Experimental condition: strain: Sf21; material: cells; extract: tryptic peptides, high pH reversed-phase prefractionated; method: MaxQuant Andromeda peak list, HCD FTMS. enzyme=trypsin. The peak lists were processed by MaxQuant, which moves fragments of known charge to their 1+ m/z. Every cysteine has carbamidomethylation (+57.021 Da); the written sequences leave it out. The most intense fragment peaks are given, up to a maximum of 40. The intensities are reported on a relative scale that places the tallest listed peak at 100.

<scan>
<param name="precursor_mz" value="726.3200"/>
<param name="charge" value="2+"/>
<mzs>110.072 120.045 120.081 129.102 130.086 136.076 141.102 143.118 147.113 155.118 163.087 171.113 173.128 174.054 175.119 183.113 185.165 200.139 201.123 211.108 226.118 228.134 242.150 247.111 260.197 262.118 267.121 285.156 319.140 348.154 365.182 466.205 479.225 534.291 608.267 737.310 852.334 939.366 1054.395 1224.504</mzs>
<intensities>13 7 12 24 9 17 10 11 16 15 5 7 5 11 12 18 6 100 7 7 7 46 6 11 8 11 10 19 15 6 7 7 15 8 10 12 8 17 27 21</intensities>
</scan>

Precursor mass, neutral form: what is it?
1450.625 Da = 2 × (m/z − 1.00728).

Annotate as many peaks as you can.
y1 at 147.113 | y2 at 365.182 | y3 at 479.225 | y4 at 608.267 | y5 at 737.310 | y6 at 852.334 | y7 at 939.366 | y8 at 1054.395 | y10 at 1224.504 | b2 at 228.134 | b3 at 285.156 | y1-H2O at 129.102 | y1-NH3 at 130.086 | y2-NH3 at 348.154 | b2-NH3 at 211.108 | a2 at 200.139 | int IG-CO at 143.118 | int IG at 171.113

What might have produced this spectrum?
1. NIGLDSDEENW(diox)K, very likely, 90%

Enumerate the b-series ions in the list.
b2 and b3.

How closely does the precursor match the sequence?
Calc. m/z 726.3179, error +2.9 ppm.